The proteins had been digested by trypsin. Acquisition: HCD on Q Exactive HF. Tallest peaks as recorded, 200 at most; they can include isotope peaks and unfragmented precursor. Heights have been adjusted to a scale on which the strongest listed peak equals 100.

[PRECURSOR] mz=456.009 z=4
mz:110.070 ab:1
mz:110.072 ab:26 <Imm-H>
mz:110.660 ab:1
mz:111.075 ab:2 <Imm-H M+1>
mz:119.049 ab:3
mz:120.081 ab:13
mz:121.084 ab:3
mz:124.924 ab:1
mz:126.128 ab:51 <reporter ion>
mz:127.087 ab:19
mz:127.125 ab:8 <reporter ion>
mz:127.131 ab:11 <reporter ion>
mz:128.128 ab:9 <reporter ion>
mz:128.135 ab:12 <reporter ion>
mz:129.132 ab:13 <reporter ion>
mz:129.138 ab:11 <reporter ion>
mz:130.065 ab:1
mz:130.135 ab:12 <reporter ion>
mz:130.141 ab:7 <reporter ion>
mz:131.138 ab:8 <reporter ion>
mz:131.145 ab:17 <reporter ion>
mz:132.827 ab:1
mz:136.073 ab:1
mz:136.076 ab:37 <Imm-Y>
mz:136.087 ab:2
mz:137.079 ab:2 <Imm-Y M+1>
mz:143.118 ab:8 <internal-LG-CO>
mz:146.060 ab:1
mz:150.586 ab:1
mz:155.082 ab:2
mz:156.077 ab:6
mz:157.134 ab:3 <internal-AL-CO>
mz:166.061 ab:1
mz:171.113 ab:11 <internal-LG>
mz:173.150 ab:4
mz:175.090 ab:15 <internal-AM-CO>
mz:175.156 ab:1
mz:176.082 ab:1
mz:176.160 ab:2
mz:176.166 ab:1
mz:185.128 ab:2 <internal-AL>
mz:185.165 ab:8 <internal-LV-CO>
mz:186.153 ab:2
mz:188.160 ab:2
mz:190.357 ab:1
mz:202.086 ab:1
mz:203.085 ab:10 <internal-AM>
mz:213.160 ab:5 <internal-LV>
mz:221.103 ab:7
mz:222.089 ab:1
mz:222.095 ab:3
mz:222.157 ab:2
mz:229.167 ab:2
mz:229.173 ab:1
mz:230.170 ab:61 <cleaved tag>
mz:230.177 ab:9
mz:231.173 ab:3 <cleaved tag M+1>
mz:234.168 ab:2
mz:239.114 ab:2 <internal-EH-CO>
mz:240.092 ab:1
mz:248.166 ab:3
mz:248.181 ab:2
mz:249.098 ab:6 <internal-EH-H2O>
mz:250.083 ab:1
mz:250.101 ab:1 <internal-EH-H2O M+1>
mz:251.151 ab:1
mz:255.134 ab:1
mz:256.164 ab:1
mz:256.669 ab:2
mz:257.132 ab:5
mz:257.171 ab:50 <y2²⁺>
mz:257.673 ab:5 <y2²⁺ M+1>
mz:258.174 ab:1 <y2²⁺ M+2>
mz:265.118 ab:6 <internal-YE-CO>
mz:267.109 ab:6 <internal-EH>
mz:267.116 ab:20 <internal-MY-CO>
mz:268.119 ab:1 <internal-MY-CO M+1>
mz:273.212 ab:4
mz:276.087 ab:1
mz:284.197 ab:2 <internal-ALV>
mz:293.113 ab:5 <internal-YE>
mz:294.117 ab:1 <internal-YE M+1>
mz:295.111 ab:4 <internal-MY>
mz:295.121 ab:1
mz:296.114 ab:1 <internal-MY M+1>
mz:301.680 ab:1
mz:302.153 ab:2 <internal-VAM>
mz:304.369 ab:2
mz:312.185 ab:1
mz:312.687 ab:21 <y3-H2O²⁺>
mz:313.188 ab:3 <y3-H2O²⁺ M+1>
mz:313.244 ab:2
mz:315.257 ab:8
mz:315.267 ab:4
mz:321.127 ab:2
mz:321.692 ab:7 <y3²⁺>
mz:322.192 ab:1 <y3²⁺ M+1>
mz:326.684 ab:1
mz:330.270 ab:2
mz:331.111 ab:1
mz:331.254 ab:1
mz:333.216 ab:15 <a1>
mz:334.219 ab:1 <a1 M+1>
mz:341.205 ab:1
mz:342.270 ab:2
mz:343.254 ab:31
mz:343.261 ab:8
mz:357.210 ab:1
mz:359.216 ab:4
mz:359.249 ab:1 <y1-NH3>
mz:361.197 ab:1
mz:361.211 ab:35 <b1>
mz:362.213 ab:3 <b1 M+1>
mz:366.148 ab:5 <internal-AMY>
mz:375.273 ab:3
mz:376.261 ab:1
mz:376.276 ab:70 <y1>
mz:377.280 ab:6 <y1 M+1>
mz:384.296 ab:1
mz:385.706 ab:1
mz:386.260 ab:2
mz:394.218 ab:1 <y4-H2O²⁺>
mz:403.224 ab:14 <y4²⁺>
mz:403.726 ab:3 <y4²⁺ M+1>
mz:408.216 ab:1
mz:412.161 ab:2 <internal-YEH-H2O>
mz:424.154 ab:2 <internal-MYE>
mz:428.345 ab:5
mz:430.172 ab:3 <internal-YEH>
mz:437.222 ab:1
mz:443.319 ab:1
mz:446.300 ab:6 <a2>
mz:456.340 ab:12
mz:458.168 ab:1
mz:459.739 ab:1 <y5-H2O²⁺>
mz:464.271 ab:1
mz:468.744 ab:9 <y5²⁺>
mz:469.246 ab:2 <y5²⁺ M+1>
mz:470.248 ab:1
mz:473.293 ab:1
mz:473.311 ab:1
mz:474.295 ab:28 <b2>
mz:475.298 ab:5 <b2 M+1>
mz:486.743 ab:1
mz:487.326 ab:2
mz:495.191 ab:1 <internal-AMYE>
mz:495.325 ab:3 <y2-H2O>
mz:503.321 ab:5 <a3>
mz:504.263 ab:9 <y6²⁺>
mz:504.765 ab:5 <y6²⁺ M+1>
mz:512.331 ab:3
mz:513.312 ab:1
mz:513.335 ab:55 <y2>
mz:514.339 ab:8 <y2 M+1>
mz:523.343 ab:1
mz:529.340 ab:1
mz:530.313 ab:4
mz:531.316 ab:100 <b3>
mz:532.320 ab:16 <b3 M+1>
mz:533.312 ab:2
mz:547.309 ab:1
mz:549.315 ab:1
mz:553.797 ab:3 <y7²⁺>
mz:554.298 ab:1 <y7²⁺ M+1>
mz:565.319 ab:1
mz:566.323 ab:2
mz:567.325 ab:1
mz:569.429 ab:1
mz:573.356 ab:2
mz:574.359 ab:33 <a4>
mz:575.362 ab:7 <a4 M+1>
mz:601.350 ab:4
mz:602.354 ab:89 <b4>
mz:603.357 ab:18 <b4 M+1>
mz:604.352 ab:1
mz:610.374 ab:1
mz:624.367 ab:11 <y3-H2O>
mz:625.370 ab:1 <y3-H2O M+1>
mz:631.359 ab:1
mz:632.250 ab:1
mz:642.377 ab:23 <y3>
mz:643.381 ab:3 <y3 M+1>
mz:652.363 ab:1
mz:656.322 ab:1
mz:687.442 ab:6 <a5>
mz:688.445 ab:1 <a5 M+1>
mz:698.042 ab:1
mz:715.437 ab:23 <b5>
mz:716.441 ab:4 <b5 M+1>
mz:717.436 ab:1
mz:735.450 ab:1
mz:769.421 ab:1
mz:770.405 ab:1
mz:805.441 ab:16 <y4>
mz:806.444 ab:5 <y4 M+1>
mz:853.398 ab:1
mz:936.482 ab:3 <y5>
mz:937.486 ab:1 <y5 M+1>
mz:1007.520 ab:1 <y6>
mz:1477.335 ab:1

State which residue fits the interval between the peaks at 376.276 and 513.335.
The gap comes to 137.059. The residue that fits is histidine (H), residue mass 137.059.

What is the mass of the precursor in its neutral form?
The neutral mass is 1820.007 Da, from (m/z − 1.00728) × 4.

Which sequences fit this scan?
[+229.1629]-MLGALVAMYEHK[+229.1629] 99%

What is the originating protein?
Glucose-6-phosphate isomerase (GPI, P06744), residues 486 to 497.

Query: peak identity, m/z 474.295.
The ion b2 gives the peak at m/z 474.295; it corresponds to the first 2 residues (ML), charge 1+.

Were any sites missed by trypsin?
No.

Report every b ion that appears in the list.
b1, b2, b3, b4 and b5.